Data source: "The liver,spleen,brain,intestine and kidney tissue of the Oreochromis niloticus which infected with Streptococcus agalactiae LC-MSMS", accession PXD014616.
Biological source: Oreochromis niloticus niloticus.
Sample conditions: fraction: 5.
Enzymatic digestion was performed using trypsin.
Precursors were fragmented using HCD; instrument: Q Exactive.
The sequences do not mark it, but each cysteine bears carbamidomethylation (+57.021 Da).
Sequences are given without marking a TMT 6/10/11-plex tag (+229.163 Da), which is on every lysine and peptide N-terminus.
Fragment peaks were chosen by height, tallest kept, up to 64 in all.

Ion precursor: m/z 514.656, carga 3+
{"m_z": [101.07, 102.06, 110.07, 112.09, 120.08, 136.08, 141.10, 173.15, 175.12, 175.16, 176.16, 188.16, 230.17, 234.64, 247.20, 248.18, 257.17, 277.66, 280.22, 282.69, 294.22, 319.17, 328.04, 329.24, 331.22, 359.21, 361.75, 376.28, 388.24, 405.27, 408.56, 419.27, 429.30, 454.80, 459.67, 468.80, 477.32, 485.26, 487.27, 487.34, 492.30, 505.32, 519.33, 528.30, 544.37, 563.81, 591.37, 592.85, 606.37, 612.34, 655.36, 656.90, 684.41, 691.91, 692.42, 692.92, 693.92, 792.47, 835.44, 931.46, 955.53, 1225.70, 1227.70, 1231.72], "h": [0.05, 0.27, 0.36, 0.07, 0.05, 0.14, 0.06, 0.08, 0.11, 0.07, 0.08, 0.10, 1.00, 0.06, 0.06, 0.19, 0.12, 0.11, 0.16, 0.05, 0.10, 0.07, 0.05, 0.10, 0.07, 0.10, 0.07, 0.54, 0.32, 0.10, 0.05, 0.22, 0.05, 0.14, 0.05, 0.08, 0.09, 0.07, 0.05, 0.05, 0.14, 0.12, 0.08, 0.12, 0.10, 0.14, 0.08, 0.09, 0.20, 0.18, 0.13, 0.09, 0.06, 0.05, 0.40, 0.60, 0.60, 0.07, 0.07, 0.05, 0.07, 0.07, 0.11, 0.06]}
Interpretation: KYSVTEK [very strong, 99%]
Modified residues: only the fixed ones
Explained intensity: 31%
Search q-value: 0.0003
Protein: Endoplasmic reticulum transmembrane protein (BCAP31, I3KB97)
Position in protein: 72-78
Taxon: Oreochromis niloticus
Order not fixed by the main ion series: none
Assigned peaks:
102.06 → Imm-E
136.08 → Imm-Y
230.17 → intact tag
294.22 → b1++
376.28 → y1
419.27 → b3++
468.80 → b4++
505.32 → y2
519.33 → b5++
606.37 → y3
792.47 → y5
955.53 → y6